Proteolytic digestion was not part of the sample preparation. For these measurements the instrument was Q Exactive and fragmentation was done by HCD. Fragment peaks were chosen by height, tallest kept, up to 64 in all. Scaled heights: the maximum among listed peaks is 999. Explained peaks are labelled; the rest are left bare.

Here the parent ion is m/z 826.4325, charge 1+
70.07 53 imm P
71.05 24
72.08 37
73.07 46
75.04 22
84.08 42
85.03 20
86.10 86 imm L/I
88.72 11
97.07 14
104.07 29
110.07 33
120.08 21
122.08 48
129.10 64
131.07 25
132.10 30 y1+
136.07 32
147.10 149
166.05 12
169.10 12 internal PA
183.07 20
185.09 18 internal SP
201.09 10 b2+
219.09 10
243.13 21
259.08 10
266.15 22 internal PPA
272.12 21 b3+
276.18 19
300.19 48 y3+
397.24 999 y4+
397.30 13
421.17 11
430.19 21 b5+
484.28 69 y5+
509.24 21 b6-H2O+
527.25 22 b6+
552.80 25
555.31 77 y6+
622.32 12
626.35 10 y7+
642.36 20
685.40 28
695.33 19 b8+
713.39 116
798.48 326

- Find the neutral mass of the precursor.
  825.425 Da, calculated as (m/z − 1.00728) × 1.

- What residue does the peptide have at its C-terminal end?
  Leucine or isoleucine (L/I).

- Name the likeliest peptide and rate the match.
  {"AEAASPPAL": "confident"}

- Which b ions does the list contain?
  b2, b3, b5, b6 and b8.